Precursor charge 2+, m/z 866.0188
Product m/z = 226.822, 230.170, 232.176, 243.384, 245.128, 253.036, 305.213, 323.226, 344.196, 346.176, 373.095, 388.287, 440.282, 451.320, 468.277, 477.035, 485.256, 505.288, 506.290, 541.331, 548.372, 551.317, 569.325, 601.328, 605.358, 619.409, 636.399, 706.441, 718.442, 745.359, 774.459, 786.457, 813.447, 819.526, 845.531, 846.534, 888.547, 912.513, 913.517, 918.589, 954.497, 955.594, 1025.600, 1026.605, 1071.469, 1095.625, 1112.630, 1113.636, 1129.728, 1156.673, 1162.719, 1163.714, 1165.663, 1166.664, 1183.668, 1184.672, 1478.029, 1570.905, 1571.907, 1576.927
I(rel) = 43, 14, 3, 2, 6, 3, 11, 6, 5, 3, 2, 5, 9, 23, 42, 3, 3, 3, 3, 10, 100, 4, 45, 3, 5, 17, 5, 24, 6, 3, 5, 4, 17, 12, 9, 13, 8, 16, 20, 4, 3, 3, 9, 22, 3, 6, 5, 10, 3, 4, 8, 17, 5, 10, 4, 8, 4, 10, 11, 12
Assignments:
m/z 451.320: y1
m/z 548.372: y2
m/z 619.409: y3
m/z 706.441: y4
m/z 819.526: y5
m/z 918.589: y6
m/z 1162.719: y8
m/z 468.277: b1
m/z 569.325: b2
m/z 813.447: b4
m/z 912.513: b5
m/z 1025.600: b6
m/z 1112.630: b7
m/z 1183.668: b8
m/z 551.317: b2-H2O
m/z 1165.663: b8-H2O
m/z 440.282: a1
m/z 541.331: a2
m/z 245.128: internal PF
m/z 344.196: internal PFV
m/z 346.176: internal TPF
m/z 305.213: cleaved tag
Suggested sequence: [TMTpro]-YTPFVISAPK[TMTpro] (prob. 99%)
Modified residues: a TMTpro tag on the N-terminus and a TMTpro tag on K10 | Elemental formula: C71[13C]14H133N13[15N]4O20 | Theoretical neutral mass: 1730.0264 Da | Explained intensity: 56% | Bonds covered: 8 of 9 | Protein's organism: Bdellovibrio bacteriovorus | Precursor neutral mass: 1730.023 Da

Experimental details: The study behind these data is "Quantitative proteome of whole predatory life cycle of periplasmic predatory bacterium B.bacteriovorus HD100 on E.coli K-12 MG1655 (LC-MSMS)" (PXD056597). Organism: Bdellovibrio bacteriovorus HD100. Proteolysis: trypsin. MS/MS acquired on Orbitrap Fusion Lumos.